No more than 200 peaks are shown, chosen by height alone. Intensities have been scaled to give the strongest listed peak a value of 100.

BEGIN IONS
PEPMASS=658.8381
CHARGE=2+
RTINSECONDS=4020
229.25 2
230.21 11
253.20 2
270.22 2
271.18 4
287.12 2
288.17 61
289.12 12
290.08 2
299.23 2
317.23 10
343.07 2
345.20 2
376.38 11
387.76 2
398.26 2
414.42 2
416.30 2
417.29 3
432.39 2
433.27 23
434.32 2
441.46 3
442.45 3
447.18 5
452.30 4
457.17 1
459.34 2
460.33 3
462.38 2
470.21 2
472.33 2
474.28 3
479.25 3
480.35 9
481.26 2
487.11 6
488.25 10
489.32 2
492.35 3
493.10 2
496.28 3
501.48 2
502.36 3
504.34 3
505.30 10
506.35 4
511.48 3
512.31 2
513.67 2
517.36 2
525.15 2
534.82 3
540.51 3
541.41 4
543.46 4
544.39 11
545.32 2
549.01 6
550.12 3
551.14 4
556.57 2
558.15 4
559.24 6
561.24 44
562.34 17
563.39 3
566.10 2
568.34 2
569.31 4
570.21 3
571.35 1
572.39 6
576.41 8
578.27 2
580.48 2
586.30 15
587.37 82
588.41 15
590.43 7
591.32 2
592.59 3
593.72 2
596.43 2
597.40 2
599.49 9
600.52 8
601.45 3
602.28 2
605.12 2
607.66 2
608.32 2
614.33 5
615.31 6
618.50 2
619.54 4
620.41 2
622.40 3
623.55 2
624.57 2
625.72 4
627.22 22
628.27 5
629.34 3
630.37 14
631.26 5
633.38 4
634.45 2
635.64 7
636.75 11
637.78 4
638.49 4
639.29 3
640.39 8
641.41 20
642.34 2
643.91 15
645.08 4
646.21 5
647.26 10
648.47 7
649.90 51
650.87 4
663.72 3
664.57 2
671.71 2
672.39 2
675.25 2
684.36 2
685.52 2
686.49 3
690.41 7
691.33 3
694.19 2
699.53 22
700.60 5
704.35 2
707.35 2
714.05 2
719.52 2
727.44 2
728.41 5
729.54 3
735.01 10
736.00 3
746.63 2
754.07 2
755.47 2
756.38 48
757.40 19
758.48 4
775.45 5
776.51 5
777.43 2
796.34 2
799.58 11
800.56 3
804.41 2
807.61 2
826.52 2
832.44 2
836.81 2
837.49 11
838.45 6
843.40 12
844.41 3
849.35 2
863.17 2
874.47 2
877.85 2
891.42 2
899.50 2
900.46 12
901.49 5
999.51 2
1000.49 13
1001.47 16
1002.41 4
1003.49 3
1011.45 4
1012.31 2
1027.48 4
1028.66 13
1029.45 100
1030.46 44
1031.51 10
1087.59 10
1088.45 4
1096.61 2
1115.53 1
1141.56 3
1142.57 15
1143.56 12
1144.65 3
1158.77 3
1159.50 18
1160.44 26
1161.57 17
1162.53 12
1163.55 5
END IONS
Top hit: (tmt)-SYFQ(deam)SGELR
Reliability: 99%
Alternative assignments: none found
PTMs: a TMT 6/10/11-plex tag on the N-terminus and deamidation on Q4; Chemical formula: C56[13C]4H90N13[15N]O19; Theoretical neutral mass: 1315.6611 Da; Precursor error: +0.4 ppm; Matched intensity: 40%; Backbone bonds with an ion: 8 of 8
Marked peaks: y2 +LR (288.17) | y3 +E (417.29) | y4 +G (474.28) | y5 +S (561.24) | y6 +Q(deam) (690.41) | y7 +F (837.49) | y8 +Y (1000.49) | b1 +(tmt)-S (317.23) | b2 +Y (480.35) | b3 +F (627.22) | b4 +Q(deam) (756.38) | b5 +S (843.40) | b6 +G (900.46) | b7 +E (1029.45) | b8 +L (1142.57) | y2-H2O (270.22) | y2-NH3 (271.18) | b7-H2O (1011.45) | a2 (452.30) | a7 (1001.47) | prec-H2O++ (649.90) | b2 iso1 (481.26) | y5 iso1 (562.34) | b3 iso1 (628.27) | y6 iso1 (691.33) | b4 iso1 (757.40) | y7 iso1 (838.45) | b5 iso1 (844.41) | b6 iso1 (901.49) | b7-H2O iso1 (1012.31) | b7 iso1 (1030.46) | b8 iso1 (1143.56)

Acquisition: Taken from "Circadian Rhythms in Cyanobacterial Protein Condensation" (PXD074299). The biological material was derived from Synechococcus elongatus PCC 7942 = FACHB-805. Pellet and supernatant proteins chloroform-methanol extracted, trypsin digested, TMT labelled and fractionated; nano C18 Reprosil column, 180 min ACN gradient, Orbitrap Fusion Lumos DDA top20 HCD. Conditions of this sample: strain: PCC 7942; time: dawn; extract: insoluble pellet fraction. Enzyme: trypsin. Instrument: Orbitrap Fusion Lumos, CID. Expect fragment mass errors of up to 0.5 m/z.